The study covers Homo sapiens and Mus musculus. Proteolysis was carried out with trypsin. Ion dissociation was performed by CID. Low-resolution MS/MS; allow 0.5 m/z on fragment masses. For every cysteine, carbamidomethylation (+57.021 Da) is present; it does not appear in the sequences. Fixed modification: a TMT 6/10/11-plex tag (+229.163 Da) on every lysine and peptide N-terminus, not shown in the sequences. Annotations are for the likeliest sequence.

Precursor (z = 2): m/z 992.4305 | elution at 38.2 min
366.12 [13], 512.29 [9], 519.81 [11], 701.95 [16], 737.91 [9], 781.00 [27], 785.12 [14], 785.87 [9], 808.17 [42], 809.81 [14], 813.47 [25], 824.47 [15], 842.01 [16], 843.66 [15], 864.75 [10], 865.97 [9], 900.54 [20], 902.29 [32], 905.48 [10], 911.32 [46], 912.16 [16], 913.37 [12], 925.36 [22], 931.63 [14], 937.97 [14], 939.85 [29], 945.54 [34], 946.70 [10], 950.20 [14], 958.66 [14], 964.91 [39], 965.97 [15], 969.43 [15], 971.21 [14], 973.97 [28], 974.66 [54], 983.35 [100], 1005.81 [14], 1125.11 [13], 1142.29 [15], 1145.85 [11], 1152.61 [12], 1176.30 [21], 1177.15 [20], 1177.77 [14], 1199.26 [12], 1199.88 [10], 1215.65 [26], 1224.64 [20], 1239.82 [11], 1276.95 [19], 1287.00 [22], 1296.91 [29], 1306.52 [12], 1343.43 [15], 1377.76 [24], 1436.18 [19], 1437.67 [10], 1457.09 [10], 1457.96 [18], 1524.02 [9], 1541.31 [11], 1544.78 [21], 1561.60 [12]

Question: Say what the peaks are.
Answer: 785.12 is y10, 1176.30 is y15, 808.17 is b6, 1343.43 is b13, 1544.78 is b16, 983.35 is precursor-H2O²⁺

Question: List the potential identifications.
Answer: SSGSPYGGGYGSGGGSGGYGS
Confidence: very high, 99%
Competing matches: none